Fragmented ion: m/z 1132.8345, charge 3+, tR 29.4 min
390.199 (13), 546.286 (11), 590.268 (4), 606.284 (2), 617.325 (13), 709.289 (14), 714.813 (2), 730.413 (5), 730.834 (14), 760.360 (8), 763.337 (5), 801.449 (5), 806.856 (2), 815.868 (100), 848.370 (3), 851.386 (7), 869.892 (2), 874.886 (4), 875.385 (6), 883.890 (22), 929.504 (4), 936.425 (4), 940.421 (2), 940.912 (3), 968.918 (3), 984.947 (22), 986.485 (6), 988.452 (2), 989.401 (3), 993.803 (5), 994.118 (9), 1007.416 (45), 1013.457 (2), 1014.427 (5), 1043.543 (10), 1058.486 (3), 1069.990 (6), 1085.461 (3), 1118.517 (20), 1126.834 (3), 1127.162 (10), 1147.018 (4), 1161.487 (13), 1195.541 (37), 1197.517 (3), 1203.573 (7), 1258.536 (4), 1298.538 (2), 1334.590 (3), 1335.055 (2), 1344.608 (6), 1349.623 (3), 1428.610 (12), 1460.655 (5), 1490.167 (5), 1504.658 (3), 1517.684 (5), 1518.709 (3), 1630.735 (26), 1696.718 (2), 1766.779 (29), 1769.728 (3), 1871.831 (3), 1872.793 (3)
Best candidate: GSEGSPGHP(+15.99)GQPGPP(+15.99)GPP(+15.99)GAP(+15.99)GPC(+57.02)C(+57.02)GGGAAIAGVGGEK (confidence 70%) or something else (confidence 30%)
Measured neutral mass: 3395.482 Da
Peak labels:
390.199 13 y4
546.286 11 y6
590.268 4 internal-PGHP(+15.99)GQ
606.284 2 n/a
617.325 13 y7
709.289 14 b8
714.813 2 b16++
730.413 5 y8
730.834 14 y16++
760.360 8 n/a
763.337 5 b17++
801.449 5 y9
806.856 2 y18-H2O++
815.868 100 y18++
848.370 3 b19++
851.386 7 y19++
869.892 2 n/a
874.886 4 b20-H2O++
875.385 6 b20-NH3++
883.890 22 b20++
929.504 4 y11
936.425 4 y21++
940.421 2 b21++
940.912 3 n/a
968.918 3 b22++
984.947 22 y22++
986.485 6 n/a
988.452 2 n/a
989.401 3 b11-H2O
993.803 5 n/a
994.118 9 n/a
1007.416 45 b11
1013.457 2 y23++
1014.427 5 n/a
1043.543 10 y13
1058.486 3 n/a
1069.990 6 y24++
1085.461 3 n/a
1118.517 20 y25++
1126.834 3 precursor-H2O+++
1127.162 10 precursor-NH3+++
1147.018 4 y26++
1161.487 13 b13
1195.541 37 y27++
1197.517 3 n/a
1203.573 7 y14
1258.536 4 b14
1298.538 2 b29++
1334.590 3 n/a
1335.055 2 n/a
1344.608 6 y30++
1349.623 3 n/a
1428.610 12 b16
1460.655 5 y16
1490.167 5 y33++
1504.658 3 n/a
1517.684 5 y17
1518.709 3 n/a
1630.735 26 y18
1696.718 2 n/a
1766.779 29 b20
1769.728 3 n/a
1871.831 3 y21
1872.793 3 n/a

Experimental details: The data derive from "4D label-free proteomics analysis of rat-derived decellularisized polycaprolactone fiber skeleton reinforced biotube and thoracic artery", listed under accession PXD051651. Sample from Rattus norvegicus. Proteolysis: trypsin. The fragmentation method was HCD, and the measurements were made on Orbitrap Fusion.